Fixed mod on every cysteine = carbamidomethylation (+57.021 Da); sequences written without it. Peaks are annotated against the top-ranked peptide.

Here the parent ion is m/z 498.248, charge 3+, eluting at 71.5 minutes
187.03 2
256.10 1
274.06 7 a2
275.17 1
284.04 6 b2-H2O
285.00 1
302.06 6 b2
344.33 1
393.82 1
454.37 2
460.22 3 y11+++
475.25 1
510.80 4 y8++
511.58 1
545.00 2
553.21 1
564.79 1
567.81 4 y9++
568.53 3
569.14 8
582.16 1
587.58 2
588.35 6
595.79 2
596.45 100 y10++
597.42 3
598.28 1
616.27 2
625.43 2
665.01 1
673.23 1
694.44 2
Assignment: DWGNAYVREINR [0.99]
Modifications: none | Chemical formula: C65H97N21O20 | Calculated mass: 1491.7219 Da | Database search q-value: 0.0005 | From protein: Probable glutamate--tRNA ligase, cytoplasmic (gus1, O13775) | Observed mass: 1491.722 Da | Stretches of unproven order: A5-R12

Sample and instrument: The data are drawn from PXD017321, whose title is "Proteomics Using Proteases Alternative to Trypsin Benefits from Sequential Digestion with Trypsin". The sample derives from Schizosaccharomyces pombe OY26. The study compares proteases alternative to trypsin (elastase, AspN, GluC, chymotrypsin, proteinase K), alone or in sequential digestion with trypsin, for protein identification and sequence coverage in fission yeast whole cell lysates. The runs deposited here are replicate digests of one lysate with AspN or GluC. Sample details: strain: oy26; material: whole cell lysate; extract: in-gel digest with AspN. Protease for the digest: Asp-N. Precursors were fragmented using CID; instrument: LTQ Orbitrap Elite. The fragment scans are low resolution (about ±0.5 m/z).